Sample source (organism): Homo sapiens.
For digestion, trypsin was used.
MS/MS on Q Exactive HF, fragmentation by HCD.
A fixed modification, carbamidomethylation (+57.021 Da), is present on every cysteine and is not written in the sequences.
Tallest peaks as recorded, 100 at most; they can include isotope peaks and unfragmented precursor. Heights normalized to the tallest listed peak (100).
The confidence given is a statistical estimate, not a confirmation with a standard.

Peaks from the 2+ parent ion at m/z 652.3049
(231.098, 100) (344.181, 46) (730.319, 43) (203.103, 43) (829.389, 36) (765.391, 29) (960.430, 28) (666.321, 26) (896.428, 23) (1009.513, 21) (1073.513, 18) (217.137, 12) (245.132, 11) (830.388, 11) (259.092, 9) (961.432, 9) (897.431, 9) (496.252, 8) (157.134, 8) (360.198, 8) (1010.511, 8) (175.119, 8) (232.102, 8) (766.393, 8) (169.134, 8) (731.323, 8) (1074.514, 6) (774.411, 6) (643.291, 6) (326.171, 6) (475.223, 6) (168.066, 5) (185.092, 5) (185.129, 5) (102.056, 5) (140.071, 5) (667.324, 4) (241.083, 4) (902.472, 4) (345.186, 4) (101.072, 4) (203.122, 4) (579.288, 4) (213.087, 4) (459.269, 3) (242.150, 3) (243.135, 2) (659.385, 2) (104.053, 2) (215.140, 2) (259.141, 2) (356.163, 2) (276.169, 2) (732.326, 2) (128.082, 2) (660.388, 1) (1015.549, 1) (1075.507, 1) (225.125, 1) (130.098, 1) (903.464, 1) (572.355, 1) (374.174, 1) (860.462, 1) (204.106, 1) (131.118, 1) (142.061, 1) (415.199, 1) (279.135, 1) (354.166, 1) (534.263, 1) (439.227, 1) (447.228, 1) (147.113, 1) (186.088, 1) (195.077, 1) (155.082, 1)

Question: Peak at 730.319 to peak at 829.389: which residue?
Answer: Measured gap 99.070 versus residue mass 99.068: a match to valine (V).

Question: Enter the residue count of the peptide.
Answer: A total of 11 residues.

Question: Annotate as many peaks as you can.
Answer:
102.056 imm E
104.053 imm M
175.119 y1
203.103 a2
204.106 a2 iso1
213.087 b2-H2O
215.140 EL-CO internal
217.137 LM-CO internal
225.125 EL-H2O internal
231.098 b2
232.102 b2 iso1
243.135 EL internal
245.132 LM internal
259.141 y2-NH3
276.169 y2
326.171 b3-H2O
344.181 b3
345.186 b3 iso1
356.163 ELM-H2O internal
374.174 ELM internal
415.199 y7^2+
439.227 y3
447.228 a4
475.223 b4
496.252 y4
579.288 y5-CH4SO
643.291 y5
666.321 y6-CH4SO
667.324 y6-CH4SO iso1
730.319 y6
731.323 y6 iso1
732.326 y6 iso2
765.391 y7-CH4SO
766.393 y7-CH4SO iso1
829.389 y7
830.388 y7 iso1
896.428 y8-CH4SO
897.431 y8-CH4SO iso1
960.430 y8
961.432 y8 iso1
1009.513 y9-CH4SO
1010.511 y9-CH4SO iso1
1073.513 y9
1074.514 y9 iso1

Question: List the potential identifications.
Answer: TELMVSM(ox)GYTR
Estimated confidence: high

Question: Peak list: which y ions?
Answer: y1, y2, y3, y4, y5, y6, y7, y8 and y9.

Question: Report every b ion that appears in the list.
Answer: b2, b3 and b4.